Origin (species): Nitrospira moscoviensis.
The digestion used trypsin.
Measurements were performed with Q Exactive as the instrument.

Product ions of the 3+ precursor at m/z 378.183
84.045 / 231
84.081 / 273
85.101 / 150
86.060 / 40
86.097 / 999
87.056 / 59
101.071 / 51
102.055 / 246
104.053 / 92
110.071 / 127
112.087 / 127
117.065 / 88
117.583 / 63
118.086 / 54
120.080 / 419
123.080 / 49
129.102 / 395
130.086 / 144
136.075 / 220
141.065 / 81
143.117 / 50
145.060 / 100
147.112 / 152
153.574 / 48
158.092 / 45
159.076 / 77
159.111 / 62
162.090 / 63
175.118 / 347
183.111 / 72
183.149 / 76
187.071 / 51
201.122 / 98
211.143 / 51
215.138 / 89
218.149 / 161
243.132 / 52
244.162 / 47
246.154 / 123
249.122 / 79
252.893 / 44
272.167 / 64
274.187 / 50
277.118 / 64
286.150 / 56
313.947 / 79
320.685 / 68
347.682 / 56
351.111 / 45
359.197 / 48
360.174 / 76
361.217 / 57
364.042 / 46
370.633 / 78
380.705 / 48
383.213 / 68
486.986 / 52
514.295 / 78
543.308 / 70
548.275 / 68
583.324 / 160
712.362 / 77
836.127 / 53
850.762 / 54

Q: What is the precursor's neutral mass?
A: 1131.527 Da [(m/z − 1.00728) × 3].

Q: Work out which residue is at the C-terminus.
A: R = arginine.

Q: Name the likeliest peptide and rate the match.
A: SGEFESLHAR
How sure: firm, 99%
Other contenders: none

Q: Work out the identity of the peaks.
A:
| m/z | ion |
|---|---|
| 84.045 | imm. E-H2O |
| 86.097 | imm. L/I |
| 102.055 | imm. E |
| 110.071 | imm. H |
| 112.087 | imm. R-NH3 |
| 117.065 | a2+ |
| 120.080 | imm. F |
| 145.060 | b2+ |
| 158.092 | y1-NH3+ |
| 175.118 | y1+ |
| 246.154 | y2+ |
| 347.682 | y6-H2O++ |
| 383.213 | y3+ |
| 583.324 | y5+ |
| 712.362 | y6+ |

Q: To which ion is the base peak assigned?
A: Ion: imm. L/I. m/z: 86.097. Corresponds to the immonium ion of leucine or isoleucine.